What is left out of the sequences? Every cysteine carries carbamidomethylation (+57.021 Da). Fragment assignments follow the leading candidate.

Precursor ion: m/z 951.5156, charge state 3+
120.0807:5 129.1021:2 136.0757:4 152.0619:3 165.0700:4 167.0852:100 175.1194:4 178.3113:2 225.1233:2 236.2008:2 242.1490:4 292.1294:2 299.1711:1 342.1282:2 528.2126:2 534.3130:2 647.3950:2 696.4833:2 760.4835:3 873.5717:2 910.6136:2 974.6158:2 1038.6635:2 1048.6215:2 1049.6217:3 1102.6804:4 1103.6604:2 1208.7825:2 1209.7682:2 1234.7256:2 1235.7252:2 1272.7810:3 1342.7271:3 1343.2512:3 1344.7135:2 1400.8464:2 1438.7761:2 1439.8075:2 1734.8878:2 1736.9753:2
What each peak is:
y1	175.1194
y4	534.3130
y5	647.3950
y6	760.4835
y7	873.5717
y8	974.6158
y9	1102.6804
y11	1272.7810
y12	1400.8464
b2	242.1490
y6-CH4SO	696.4833
y8-CH4SO	910.6136
y11-CH4SO	1208.7825
b2-NH3	225.1233
Candidate: LQPEDWTSLDGPLQGLQTLLLM[Oxidation]VLR
Match probability: 0.90
Modified residues: oxidation on M22; Mass error: +3.4 ppm; Intensity explained: 18%; Bonds covered: 10 of 24; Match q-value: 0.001; Source protein: GPI-anchor transamidase component GPAA1 (GPAA1, O43292); Residues: 272-296; Organism: Homo sapiens; Measured neutral mass: 2851.525 Da

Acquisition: The sample was prepared from Homo sapiens. Cleaved with trypsin. Recorded with HCD fragmentation (instrument: Orbitrap Fusion Lumos).